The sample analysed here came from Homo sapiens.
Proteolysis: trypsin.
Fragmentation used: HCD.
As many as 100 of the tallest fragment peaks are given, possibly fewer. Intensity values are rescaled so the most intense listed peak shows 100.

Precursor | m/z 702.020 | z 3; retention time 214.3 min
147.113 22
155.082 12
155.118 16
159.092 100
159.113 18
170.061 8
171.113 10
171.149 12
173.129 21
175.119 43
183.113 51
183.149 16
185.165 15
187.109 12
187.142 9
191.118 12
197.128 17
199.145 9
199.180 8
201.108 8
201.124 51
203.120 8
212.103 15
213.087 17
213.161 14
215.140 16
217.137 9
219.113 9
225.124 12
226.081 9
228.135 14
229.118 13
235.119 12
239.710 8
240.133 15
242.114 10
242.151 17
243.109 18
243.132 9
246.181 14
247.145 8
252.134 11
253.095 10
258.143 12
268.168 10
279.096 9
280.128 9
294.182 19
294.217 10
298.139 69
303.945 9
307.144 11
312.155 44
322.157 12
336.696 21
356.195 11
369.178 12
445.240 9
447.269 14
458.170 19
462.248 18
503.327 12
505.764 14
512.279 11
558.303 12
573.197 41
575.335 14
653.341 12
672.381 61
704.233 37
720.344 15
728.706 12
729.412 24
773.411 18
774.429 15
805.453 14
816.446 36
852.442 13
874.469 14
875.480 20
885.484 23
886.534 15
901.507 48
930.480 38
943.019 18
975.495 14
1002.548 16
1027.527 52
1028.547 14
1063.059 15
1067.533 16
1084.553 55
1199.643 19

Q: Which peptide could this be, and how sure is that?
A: VTEILDYWGPNSGPLTWR, almost certain

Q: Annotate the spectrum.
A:
- 175.119: y1
- 462.248: y3
- 575.335: y4
- 672.381: y5
- 336.696: y5^2
- 729.412: y6
- 816.446: y7
- 930.480: y8
- 1027.527: y9
- 1084.553: y10
- 201.124: b2
- 558.303: y4-NH3
- 356.195: y6-H2O^2
- 505.764: y9-NH3^2
- 1067.533: y10-NH3
- 183.113: b2-H2O
- 312.155: b3-H2O
- 653.341: b6-H2O
- 173.129: a2
- 242.114: int SGP
- 268.168: int GPL
- 159.092: W immonium

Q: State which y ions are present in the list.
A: y1, y3, y4, y5, y6, y7, y8, y9 and y10.

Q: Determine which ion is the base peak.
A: The annotation at m/z 159.092 is W immonium, which stands for the immonium ion of tryptophan.